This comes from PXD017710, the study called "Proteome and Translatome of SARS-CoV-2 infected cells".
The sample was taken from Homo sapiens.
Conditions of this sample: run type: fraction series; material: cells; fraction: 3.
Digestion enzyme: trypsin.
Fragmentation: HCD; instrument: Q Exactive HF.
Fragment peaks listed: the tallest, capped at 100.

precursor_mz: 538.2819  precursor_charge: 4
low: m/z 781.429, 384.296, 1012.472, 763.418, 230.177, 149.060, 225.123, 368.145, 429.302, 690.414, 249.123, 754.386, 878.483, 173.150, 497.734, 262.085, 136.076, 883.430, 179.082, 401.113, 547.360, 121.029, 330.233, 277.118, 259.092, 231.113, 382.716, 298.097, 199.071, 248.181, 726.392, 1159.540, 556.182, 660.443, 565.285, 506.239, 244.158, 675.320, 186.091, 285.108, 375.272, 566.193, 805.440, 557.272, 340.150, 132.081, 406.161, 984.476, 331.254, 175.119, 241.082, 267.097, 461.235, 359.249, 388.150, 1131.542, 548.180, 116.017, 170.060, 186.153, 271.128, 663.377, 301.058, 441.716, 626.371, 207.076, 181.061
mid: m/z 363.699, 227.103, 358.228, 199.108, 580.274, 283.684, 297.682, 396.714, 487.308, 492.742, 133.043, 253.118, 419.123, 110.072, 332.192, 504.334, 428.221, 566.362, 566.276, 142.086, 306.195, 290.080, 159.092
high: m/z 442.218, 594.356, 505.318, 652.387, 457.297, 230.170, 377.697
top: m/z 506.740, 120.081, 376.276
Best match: [TMT6plex]-QVHC[Carbamidomethyl]EEFIPEFEK[TMT6plex] (confidence 99%)
Calculated monoisotopic mass: 2149.0920 Da | Precursor mass error: +3.0 ppm | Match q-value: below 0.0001 | Protein's organism: Homo sapiens | Order taken from the database: none
Fragment annotation: b6 2+ = 506.740, imm(F) = 120.081, y1 = 376.276, b5 2+ = 442.218, b3 = 594.356, y2 = 505.318, y3 = 652.387, b2 = 457.297, intact tag = 230.170, b4 2+ = 377.697, int. PE = 227.103, b1 = 358.228, int. PE-CO = 199.108, b7 2+ = 580.274, b3 2+ = 297.682, y2-H2O = 487.308, imm(C(cam)) = 133.043, int. C[Carbamidomethyl]EE = 419.123, imm(H) = 110.072, a3 = 566.362, int. C[Carbamidomethyl]E = 290.080, y4 = 781.429, b6 = 1012.472, y4-H2O = 763.418, a2 = 429.302, int. EF-CO = 249.123, b4 = 754.386, y5 = 878.483, b6-H2O 2+ = 497.734, int. C[Carbamidomethyl]E-CO = 262.085, b5 = 883.430, int. C[Carbamidomethyl]EE-H2O = 401.113, a1 = 330.233, int. EF = 277.118, int. EE = 259.092, int. HC[Carbamidomethyl] = 298.097, a4 = 726.392, b7 = 1159.540, int. HC[Carbamidomethyl]EE = 556.182, y2-H2O 2+ = 244.158, int. C[Carbamidomethyl]EEF = 566.193, int. EEF = 406.161, a6 = 984.476, int. EE-H2O = 241.082, y1-NH3 = 359.249, int. EEF-H2O = 388.150, a7 = 1131.542